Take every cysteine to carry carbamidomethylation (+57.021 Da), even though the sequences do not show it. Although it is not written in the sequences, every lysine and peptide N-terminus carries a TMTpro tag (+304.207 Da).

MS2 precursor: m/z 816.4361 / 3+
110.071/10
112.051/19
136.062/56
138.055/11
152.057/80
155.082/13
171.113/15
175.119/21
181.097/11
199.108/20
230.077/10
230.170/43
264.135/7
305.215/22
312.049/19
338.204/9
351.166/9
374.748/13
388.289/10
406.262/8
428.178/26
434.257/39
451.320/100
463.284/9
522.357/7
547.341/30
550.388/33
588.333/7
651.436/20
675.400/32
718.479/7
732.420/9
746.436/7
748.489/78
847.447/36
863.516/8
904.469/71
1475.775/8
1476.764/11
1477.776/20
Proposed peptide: ELQGDGPPSSPTNDPTVK
Certainty: almost certain, 99%
Chemical formula: C93[13C]14H173N23[15N]4O37; Error: +1.1 ppm; Explained intensity: 62%; Protein match: Chromodomain-helicase-DNA-binding protein 3 (CHD3, Q12873); Residues: 704-721; Protein's organism: Homo sapiens
Peak annotations:
y(1) +K	451.320
y(2) +V	550.388
y(3) +T	651.436
y(4) +P	748.489
y(4)^2	374.748
y(5) +D	863.516
y(8)^2 +PTN	588.333
b(1) +E	434.257
b(2) +L	547.341
b(3) +Q	675.400
b(4) +G	732.420
b(5) +D	847.447
b(6) +G	904.469
a(1)	406.262
internal GP	155.082
internal PT-CO	171.113
internal PT-H2O	181.097
internal PT	199.108
internal ND	230.077
internal PTND	428.178
intact tag	305.215

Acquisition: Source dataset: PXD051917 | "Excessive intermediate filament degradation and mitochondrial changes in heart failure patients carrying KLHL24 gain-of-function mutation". Derived from Homo sapiens. Enzyme: trypsin. How were the spectra acquired? On Orbitrap Exploris 480, using HCD.